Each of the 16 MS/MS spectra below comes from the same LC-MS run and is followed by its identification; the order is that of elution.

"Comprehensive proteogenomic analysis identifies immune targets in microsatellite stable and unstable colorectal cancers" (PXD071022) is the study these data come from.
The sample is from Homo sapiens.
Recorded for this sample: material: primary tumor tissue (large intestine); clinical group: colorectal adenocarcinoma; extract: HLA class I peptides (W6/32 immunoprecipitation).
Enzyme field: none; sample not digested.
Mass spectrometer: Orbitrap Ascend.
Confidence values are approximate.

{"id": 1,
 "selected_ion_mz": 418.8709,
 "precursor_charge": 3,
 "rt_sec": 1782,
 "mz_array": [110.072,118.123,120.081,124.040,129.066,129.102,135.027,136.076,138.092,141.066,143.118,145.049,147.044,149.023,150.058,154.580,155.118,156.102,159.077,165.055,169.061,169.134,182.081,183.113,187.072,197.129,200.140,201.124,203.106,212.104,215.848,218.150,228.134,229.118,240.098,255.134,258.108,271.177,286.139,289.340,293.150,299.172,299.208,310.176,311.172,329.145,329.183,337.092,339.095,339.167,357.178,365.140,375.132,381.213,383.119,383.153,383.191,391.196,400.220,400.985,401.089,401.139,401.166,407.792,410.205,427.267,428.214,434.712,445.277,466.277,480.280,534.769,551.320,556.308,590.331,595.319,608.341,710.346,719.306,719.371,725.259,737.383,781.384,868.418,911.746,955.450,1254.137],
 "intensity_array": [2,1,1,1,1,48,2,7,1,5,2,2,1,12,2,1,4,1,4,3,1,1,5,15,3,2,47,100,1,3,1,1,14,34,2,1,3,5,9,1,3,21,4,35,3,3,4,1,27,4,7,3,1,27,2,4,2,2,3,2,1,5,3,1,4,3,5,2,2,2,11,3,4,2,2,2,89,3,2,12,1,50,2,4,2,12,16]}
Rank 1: GELSSADEKRY
Confidence: 90%
Precursor mass error: +1.7 ppm
Protein: Regulator of nonsense transcripts 1 (UPF1, Q92900)
Species: Homo sapiens
Neutral mass: 1253.591 Da
Ions assigned:
imm Y 136.076
a2 159.077
b2-H2O 169.061
y1 182.081
b2 187.072
y6++ 391.196
y7++ 434.712
y3 466.277
y9++ 534.769
y4 595.319
y5 710.346
y6 781.384
y7 868.418
y8 955.450
Probable second peptide in the scan: VEGAVAKY, 2+, precursor 418.73. Ions: b2 229.118, b3 286.139, y2 310.176, b4 357.178, y3 381.213, y4 480.280, y5 551.320, y6 608.341, y7 737.383

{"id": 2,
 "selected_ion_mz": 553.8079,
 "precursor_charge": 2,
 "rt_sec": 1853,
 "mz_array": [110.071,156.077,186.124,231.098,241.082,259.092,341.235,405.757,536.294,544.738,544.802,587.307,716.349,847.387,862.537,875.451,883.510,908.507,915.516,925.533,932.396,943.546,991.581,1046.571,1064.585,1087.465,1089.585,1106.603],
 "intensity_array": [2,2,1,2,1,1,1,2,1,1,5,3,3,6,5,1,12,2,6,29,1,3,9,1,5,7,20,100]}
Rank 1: DELRVRRY
Confidence: 90%
Precursor mass error: +1.8 ppm
Protein: Vacuolar protein sorting-associated protein 11 homolog (VPS11, Q9H270)
Species: Homo sapiens
Neutral mass: 1105.601 Da
Ions assigned:
precursor-H2O++ 544.802
y6 862.537
b7-NH3 908.507
b7 925.533
y7 991.581
precursor 1106.603

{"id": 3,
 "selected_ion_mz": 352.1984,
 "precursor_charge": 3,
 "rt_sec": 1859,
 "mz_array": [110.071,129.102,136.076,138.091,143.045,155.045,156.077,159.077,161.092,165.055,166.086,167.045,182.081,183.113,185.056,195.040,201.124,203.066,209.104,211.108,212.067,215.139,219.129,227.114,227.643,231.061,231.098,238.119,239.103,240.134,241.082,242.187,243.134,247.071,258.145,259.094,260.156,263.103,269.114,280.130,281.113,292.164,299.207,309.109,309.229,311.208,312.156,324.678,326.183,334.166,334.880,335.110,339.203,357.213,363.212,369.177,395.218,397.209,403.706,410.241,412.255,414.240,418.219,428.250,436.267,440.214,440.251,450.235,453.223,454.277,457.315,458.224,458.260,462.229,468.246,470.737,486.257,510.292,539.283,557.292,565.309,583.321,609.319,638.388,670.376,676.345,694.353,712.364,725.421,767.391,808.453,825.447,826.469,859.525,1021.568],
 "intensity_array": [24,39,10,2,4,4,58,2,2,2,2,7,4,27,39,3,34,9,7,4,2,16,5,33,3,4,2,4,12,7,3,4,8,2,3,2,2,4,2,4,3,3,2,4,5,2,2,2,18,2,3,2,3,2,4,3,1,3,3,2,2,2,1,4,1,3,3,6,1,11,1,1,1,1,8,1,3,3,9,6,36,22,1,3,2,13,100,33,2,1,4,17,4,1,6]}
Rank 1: EVTSKLKSY
Confidence: 90%
Precursor mass error: +2.6 ppm
Protein: Dipeptidyl peptidase 3 (DPP3, Q9NY33)
Species: Homo sapiens
Neutral mass: 1053.573 Da
Ions assigned:
imm Y 136.076
y1 182.081
a2 201.124
b2-H2O 211.108
y2 269.114
b3-H2O 312.156
y6++ 363.212
y3 397.209
b8-H2O++ 428.250
y4 510.292
y5 638.388
y6 725.421
y7-H2O 808.453
y7 826.469

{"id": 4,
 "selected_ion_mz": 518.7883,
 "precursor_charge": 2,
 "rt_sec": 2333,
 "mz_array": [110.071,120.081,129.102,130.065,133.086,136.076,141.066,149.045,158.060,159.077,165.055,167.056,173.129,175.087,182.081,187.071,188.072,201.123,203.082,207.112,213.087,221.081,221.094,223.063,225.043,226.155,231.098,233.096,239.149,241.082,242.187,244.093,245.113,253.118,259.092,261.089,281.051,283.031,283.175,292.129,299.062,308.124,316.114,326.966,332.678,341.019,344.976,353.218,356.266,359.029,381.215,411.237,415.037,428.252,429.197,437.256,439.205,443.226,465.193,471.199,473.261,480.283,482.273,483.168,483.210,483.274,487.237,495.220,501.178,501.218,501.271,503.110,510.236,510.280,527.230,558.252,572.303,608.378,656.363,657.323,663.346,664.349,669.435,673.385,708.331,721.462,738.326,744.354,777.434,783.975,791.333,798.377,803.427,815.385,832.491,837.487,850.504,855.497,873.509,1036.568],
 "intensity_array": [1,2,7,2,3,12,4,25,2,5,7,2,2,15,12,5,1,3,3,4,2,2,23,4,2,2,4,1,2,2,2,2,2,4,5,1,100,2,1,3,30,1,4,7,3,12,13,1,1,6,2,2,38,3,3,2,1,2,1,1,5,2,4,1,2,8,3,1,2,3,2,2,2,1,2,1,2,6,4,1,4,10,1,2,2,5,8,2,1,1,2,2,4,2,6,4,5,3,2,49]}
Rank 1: GEELKVKAY
Confidence: 90%
Precursor mass error: +1.9 ppm
Protein: Ubiquitin-like-conjugating enzyme ATG3 (ATG3, Q9NT62)
Species: Homo sapiens
Neutral mass: 1035.562 Da
Ions assigned:
imm Y 136.076
a2 159.077
y1 182.081
b2 187.071
y2 253.118
b3 316.114
y3 381.215
b8++ 428.252
b4 429.197
y4 480.283
precursor-NH3++ 510.280
y5 608.378
b6 656.363
y6 721.462
y7-H2O 832.491
b8-H2O 837.487
y7 850.504
b8 855.497
precursor 1036.568

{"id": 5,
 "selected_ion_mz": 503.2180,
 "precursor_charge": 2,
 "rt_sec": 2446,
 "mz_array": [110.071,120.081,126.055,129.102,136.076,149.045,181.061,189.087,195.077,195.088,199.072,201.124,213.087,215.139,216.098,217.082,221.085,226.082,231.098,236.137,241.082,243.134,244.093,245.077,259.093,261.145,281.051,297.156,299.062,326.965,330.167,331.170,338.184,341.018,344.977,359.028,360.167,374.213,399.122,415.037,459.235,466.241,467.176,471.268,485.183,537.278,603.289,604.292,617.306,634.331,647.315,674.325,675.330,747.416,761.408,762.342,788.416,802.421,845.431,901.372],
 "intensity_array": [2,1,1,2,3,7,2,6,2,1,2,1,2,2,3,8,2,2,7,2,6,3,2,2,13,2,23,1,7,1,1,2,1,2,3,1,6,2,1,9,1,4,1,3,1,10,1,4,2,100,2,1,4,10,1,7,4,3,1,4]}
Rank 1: NEDSTVHGF
Confidence: 90%
Precursor mass error: +1.5 ppm
Protein: C-1-tetrahydrofolate synthase, cytoplasmic (MTHFD1, P11586)
Species: Homo sapiens
Neutral mass: 1004.421 Da
Ions assigned:
imm H 110.071
imm F 120.081
a2 216.098
b2-H2O 226.082
b2 244.093
y3 360.167
y4 459.235
y6 647.315
y7 762.342

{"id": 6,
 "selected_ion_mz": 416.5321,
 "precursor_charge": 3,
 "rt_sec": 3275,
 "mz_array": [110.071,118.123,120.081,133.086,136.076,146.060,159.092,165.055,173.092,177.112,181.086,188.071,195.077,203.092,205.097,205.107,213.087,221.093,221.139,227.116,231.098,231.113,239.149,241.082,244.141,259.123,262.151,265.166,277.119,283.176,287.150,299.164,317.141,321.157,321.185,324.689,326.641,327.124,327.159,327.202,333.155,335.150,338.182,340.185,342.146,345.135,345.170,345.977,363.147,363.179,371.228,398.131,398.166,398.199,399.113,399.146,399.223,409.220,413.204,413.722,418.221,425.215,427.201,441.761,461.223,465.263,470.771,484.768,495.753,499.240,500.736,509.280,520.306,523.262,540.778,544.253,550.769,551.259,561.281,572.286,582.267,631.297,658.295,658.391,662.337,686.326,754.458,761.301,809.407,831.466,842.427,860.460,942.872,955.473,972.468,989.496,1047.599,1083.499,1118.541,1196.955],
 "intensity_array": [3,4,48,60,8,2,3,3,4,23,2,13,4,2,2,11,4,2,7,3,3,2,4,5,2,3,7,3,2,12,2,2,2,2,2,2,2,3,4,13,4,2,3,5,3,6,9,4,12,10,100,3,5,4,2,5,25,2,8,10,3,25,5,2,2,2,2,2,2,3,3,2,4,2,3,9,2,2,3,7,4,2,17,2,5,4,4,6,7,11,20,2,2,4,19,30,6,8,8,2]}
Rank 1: EEFRNFSRY
Confidence: 99%
Precursor mass error: +1.1 ppm
Protein: Lysine-specific demethylase 4A (KDM4A, O75164)
Species: Homo sapiens
Neutral mass: 1246.574 Da
Ions assigned:
imm F 120.081
imm Y 136.076
a2 231.098
b2-H2O 241.082
y2-NH3 321.157
y5-NH3++ 335.150
y2 338.182
y6-NH3++ 413.204
int(FRN) 418.221
y3 425.215
b4-H2O 544.253
y8-H2O++ 550.769
y8-NH3++ 551.259
y4 572.286
b5-H2O 658.295
y5 686.326
y6 842.427
y7-NH3 972.468
y7 989.496
y8 1118.541

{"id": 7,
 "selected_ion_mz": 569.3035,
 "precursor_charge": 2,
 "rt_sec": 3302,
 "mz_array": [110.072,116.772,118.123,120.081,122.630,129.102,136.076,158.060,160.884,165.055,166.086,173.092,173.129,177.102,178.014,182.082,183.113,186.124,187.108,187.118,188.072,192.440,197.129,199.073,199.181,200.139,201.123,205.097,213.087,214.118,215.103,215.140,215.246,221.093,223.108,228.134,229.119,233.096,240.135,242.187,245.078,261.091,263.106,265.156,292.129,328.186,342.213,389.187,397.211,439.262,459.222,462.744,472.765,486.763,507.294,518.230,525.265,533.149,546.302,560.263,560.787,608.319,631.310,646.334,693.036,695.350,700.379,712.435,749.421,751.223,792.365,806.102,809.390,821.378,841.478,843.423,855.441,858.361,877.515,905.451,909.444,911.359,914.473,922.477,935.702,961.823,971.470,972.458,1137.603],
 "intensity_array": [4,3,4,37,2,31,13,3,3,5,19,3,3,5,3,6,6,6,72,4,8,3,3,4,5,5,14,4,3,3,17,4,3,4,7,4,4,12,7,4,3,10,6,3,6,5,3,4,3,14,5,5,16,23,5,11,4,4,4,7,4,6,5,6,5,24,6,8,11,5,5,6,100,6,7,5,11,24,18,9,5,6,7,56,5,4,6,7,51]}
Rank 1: MEKEIKNVF
Confidence: 99%
Precursor mass error: +2.2 ppm
Protein: Sentrin-specific protease 1 (SENP1, Q9P0U3)
Species: Homo sapiens
Neutral mass: 1136.592 Da
Ions assigned:
imm F 120.081
y1 166.086
a2 233.096
b2 261.091
y2 265.156
int(KNV) 342.213
b3 389.187
y7++ 439.262
b8++ 486.763
y4 507.294
b4 518.230
precursor-NH3++ 560.787
b5 631.310
y6 749.421
b7-H2O 855.441
y7 877.515
precursor 1137.603
Probable second peptide in the scan: DVINSRTQGF, 2+, precursor 568.79. Ions: b2 215.103, y2 223.108, b3 328.186, y5 608.319, y6 695.350, y7 809.390, b8 914.473, y8 922.477

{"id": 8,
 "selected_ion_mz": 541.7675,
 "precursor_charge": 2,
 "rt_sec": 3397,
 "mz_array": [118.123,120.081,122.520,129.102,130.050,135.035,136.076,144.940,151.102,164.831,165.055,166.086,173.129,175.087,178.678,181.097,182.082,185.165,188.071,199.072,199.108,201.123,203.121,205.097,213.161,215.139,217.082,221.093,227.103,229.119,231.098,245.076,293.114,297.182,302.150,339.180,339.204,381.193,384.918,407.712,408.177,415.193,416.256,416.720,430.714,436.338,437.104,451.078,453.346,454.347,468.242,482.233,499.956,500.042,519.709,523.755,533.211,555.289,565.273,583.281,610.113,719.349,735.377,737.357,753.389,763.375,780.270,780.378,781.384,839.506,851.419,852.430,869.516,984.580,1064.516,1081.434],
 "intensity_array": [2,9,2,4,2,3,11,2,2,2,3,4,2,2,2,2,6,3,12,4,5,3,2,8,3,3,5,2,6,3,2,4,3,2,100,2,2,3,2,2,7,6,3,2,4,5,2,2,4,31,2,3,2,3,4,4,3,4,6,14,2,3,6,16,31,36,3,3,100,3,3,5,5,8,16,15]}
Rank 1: EERPAPTPW
Confidence: 98%
Precursor mass error: +1.1 ppm
Protein: Actin-related protein 2/3 complex subunit 1B (ARPC1B, O15143)
Species: Homo sapiens
Neutral mass: 1081.520 Da
Ions assigned:
int(PT-H2O) 181.097
int(PT) 199.108
y1 205.097
a2 231.098
y2 302.150
b3 415.193
b8-H2O++ 430.714
y8-H2O++ 468.242
a5 555.289
b5-H2O 565.273
b5 583.281
a7 753.389
b7-H2O 763.375
b7 781.384

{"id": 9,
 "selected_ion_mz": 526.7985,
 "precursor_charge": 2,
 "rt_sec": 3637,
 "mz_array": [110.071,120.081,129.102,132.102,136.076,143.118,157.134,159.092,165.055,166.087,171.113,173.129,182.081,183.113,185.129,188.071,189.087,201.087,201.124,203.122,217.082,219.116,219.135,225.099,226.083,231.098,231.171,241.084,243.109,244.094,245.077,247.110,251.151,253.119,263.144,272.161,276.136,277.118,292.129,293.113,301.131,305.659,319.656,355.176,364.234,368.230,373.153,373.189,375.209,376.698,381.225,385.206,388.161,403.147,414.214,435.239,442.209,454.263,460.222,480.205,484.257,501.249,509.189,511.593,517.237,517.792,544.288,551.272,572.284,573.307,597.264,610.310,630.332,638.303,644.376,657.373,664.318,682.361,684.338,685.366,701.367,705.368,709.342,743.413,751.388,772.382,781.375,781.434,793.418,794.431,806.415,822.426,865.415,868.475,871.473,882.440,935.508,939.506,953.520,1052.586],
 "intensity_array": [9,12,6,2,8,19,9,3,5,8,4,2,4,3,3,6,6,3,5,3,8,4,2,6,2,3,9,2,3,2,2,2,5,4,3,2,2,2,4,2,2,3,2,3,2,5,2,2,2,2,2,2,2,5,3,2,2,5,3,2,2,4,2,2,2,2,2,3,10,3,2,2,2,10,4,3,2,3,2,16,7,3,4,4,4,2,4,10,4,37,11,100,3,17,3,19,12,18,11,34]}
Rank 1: LASHYIHIV
Confidence: 99%
Precursor mass error: +0.9 ppm
Protein: Bifunctional UDP-N-acetylglucosamine 2-epimerase/N-acetylmannosamine kinase (GNE, Q9Y223)
Species: Homo sapiens
Neutral mass: 1051.582 Da
Ions assigned:
imm H 110.071
imm Y 136.076
a2 157.134
b2 185.129
y2 231.171
b3 272.161
int(IHI) 364.234
y3 368.230
int(SHY) 388.161
int(HYI) 414.214
int(SHYI) 501.249
precursor-H2O++ 517.792
a5 544.288
int(HYIH) 551.272
b5 572.284
y5 644.376
a6 657.373
b6 685.366
y6 781.434
a7 794.431
b7 822.426
y7 868.475
b8 935.508
y8 939.506
precursor 1052.586

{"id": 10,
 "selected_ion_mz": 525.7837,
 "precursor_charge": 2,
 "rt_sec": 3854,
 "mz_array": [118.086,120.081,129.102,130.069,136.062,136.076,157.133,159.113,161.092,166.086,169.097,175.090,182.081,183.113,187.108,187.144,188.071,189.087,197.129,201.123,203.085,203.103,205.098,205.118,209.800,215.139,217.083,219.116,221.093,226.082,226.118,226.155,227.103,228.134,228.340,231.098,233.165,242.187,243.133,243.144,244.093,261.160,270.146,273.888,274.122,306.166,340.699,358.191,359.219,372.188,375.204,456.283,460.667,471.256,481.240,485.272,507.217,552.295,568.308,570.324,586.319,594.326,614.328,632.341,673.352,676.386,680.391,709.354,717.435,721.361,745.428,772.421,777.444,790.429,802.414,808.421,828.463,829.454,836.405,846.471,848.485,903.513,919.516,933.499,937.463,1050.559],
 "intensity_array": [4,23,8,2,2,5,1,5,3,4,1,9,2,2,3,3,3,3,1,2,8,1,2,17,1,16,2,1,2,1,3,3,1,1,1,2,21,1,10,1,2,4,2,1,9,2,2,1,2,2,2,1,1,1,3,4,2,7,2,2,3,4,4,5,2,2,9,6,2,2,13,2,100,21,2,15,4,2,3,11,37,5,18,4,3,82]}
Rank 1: MAAPKVRFM
Confidence: 98%
Precursor mass error: +1.3 ppm
Neutral mass: 1049.553 Da
Ions assigned:
imm F 120.081
a2 175.090
b2 203.085
b3 274.122
y5++ 340.699
y4 552.295
y5 680.391
y6 777.444
y7 848.485
y8 919.516
precursor 1050.559
Probable second peptide in the scan: FLNKEITSV, 2+, precursor 525.80. Ions: y1 118.086, y2 205.118, b2 261.160, y3 306.166, b3 375.204, b5 632.341, y6 676.386, b6 745.428, y7 790.429, b7 846.471, y8 903.513, b8 933.499

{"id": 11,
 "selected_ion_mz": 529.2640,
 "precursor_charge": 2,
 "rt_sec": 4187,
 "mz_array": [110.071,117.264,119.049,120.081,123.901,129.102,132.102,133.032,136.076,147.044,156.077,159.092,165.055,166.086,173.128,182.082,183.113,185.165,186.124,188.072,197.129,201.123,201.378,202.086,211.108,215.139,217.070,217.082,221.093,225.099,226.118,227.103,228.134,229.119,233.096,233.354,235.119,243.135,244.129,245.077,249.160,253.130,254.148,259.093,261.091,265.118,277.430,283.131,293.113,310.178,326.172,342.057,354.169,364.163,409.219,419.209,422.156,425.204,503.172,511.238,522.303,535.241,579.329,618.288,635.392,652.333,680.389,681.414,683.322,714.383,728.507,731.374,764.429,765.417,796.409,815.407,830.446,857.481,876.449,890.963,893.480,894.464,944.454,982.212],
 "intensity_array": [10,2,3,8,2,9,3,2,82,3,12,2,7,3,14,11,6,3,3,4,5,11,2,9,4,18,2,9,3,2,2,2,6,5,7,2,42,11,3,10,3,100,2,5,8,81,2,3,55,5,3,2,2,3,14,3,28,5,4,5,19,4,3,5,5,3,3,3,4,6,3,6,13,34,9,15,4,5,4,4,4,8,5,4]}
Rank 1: YEINIDKY
Confidence: 99%
Precursor mass error: +0.6 ppm
Protein: Ceramide kinase (CERK, Q8TCT0)
Species: Homo sapiens
Neutral mass: 1056.513 Da
Ions assigned:
imm Y 136.076
y1 182.082
a2 265.118
b2 293.113
y2 310.178
y3 425.204
y5 652.333
y6 765.417
b7 876.449
y7 894.464
Probable second peptide in the scan: YEEILGVPH, 2+, precursor 528.77. Ions: y1 156.077, y2 253.130, y4 409.219, b3 422.156, y5 522.303, b4 535.241, y6 635.392, y7 764.429, y8 893.480

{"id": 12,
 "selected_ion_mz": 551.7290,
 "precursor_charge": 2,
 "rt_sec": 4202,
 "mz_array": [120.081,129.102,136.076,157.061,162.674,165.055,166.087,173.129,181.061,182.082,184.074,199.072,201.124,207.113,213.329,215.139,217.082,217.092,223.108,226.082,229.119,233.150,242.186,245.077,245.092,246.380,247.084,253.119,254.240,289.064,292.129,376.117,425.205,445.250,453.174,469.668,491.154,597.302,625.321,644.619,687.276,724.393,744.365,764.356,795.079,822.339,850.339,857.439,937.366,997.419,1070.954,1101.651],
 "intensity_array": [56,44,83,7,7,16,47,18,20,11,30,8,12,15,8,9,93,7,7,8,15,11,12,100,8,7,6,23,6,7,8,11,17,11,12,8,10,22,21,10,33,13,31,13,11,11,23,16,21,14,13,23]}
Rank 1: DEAHYAYSF
Confidence: 99%
Precursor mass error: +2.8 ppm
Protein: Transcription elongation factor SPT6 (SUPT6H, Q7KZ85)
Species: Homo sapiens
Neutral mass: 1101.443 Da
Ions assigned:
imm F 120.081
imm Y 136.076
y1 166.087
a2 217.082
b2 245.077
y2 253.119
b4 453.174
b6 687.276
a7 822.339
b7 850.339
b8 937.366
Probable second peptide in the scan: DEMVSLKDY, 2+, precursor 550.25. Ions: y1 182.082, b3 376.117, y3 425.205, y5 625.321, y6 724.393

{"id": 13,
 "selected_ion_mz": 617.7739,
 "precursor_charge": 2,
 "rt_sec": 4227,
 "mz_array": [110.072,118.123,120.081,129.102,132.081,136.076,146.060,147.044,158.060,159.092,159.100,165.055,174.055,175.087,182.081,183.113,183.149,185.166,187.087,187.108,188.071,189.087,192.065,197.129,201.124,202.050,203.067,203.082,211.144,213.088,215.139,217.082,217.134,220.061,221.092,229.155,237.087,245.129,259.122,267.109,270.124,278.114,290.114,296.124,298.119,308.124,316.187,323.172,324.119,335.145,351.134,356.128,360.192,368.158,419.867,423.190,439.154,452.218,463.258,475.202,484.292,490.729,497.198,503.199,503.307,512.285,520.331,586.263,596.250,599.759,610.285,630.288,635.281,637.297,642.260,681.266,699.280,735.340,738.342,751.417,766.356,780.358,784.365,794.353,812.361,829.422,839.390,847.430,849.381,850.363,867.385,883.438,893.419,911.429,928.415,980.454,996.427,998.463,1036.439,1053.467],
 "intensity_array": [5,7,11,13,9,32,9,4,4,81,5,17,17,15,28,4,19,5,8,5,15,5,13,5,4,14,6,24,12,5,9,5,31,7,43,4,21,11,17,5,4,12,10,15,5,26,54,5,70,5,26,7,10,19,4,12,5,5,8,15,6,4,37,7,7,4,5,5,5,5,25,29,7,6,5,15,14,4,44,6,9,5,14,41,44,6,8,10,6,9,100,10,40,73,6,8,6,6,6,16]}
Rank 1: TEHEIQEWY
Confidence: 99%
Precursor mass error: +2.5 ppm
Protein: Neurocalcin-delta (NCALD, P61601)
Species: Homo sapiens
Neutral mass: 1233.533 Da
Ions assigned:
imm H 110.072
imm Y 136.076
imm W 159.092
y1 182.081
b2-H2O 213.088
b3 368.158
b4 497.198
b5 610.285
b6 738.342
a7 839.390
b7-H2O 849.381
b7-NH3 850.363
b7 867.385
b8-NH3 1036.439
b8 1053.467

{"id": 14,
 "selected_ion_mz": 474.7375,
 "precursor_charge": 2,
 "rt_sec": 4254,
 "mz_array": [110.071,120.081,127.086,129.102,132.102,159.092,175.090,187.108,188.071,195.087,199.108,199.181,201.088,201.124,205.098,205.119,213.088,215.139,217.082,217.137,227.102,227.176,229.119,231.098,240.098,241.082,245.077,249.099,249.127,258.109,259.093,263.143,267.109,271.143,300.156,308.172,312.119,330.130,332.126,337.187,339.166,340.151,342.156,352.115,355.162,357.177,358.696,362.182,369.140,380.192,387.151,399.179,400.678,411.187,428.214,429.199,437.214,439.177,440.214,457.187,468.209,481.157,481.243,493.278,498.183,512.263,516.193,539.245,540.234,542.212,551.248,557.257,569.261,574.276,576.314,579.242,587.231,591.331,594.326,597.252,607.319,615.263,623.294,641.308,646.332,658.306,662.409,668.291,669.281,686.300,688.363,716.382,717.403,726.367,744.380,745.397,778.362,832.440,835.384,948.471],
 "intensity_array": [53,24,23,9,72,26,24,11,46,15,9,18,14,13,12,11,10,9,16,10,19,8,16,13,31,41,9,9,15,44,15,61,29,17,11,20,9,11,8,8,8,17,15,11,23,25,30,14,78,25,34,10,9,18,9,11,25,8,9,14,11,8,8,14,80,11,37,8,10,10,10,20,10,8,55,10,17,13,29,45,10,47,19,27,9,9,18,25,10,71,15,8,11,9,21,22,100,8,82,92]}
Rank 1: LGHELGHW
Confidence: 99%
Precursor mass error: -1.0 ppm
Protein: CAAX prenyl protease 1 homolog (ZMPSTE24, O75844)
Species: Homo sapiens
Neutral mass: 947.460 Da
Ions assigned:
imm H 110.071
imm W 159.092
y1 205.098
b3 308.172
y2 342.156
y3 399.179
b4 437.214
y4 512.263
b6 607.319
y5-H2O 623.294
y5 641.308
a7 716.382
b7-H2O 726.367
b7 744.380
y6 778.362
y7 835.384
precursor 948.471

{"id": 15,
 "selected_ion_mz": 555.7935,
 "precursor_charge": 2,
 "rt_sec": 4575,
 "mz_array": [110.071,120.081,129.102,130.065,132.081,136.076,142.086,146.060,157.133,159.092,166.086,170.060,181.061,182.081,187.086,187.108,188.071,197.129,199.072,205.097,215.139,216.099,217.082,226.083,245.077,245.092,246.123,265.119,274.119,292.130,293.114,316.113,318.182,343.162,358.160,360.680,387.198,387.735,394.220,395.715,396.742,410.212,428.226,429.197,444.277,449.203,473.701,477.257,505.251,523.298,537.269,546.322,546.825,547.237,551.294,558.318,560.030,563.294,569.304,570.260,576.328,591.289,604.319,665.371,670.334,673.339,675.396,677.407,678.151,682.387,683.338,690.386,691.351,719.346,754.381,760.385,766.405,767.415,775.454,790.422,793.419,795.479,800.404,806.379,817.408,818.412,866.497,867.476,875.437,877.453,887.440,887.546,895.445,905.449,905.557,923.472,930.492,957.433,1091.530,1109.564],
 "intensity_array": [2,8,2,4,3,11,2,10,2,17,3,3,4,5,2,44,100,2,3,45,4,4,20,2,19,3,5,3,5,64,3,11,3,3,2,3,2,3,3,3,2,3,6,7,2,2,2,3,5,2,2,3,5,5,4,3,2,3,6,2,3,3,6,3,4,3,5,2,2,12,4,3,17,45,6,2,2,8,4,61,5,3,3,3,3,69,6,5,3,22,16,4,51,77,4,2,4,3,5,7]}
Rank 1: DEALINSHVL
Confidence: 90%
Precursor mass error: +0.7 ppm
Protein: E3 ubiquitin-protein ligase MYCBP2 (MYCBP2, O75592)
Species: Homo sapiens
Neutral mass: 1109.572 Da
Ions assigned:
imm H 110.071
a2 217.082
b2 245.077
b3 316.113
b4 429.197
y5-H2O 551.294
y5 569.304
y6 682.387
y7 795.479
Probable second peptide in the scan: DVGRYQVSW, 2+, precursor 555.27. Ions: y1 205.097, y2 292.130, b4 428.226, b5 591.289, b6 719.346, b7 818.412, y7 895.445, b8 905.449

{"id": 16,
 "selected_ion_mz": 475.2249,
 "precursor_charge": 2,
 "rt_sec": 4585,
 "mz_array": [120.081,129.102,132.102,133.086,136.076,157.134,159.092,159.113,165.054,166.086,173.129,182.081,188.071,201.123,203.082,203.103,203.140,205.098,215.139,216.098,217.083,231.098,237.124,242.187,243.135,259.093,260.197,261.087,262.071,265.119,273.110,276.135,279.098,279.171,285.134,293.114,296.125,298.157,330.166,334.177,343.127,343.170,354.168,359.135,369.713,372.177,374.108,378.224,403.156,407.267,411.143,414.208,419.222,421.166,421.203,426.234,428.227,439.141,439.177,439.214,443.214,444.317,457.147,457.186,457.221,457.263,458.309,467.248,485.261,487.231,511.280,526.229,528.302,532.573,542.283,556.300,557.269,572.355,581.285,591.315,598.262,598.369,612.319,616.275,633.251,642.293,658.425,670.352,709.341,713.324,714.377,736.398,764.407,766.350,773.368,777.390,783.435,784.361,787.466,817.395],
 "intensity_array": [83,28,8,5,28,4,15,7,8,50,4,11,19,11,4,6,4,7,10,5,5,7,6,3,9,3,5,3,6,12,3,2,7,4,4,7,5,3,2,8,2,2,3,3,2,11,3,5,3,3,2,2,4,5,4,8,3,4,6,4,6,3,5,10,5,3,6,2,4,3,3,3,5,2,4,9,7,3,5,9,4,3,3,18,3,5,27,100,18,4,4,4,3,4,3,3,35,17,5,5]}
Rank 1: DGWKEPAF
Confidence: 99%
Precursor mass error: +1.2 ppm
Protein: KRR1 small subunit processome component homolog (KRR1, Q13601)
Species: Homo sapiens
Neutral mass: 948.435 Da
Ions assigned:
imm F 120.081
imm W 159.092
y1 166.086
y2 237.124
y3 334.177
b3 359.135
int(KEPA) 426.234
b4 487.231
y5 591.315
b5-H2O 598.262
b5 616.275
b6 713.324
b7-H2O 766.350
y6 777.390
b7 784.361
y7-NH3 817.395